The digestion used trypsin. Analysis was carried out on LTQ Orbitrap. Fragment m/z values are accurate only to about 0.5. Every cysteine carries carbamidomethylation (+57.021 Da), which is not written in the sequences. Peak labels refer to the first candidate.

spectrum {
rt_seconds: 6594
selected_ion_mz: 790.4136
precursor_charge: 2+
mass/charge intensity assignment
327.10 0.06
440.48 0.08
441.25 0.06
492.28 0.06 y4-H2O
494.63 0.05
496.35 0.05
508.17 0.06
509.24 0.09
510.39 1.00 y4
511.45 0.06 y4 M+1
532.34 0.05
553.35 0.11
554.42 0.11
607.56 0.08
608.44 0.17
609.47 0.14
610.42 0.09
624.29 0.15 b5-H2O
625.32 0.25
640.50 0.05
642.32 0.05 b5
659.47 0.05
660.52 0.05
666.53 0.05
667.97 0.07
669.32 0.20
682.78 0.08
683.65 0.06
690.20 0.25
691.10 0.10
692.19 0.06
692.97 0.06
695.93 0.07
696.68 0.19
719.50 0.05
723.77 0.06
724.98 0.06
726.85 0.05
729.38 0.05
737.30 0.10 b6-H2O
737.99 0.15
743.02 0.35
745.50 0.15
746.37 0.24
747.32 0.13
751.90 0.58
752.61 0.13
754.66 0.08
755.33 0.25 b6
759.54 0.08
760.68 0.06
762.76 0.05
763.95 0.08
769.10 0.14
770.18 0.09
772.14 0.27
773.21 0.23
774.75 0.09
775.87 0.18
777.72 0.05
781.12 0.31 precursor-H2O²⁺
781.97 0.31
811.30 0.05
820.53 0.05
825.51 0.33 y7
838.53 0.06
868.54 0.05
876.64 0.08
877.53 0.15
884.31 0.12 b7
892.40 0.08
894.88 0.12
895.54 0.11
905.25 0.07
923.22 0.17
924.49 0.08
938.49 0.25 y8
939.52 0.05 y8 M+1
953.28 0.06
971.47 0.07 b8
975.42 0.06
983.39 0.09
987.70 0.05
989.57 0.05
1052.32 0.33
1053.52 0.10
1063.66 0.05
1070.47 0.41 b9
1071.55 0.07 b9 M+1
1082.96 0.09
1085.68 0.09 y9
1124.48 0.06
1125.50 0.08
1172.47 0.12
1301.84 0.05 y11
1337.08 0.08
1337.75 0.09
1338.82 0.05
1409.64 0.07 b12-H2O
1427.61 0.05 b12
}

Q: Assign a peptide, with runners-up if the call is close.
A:
1. MFESFIESVPLFK[+6.0201] [secure]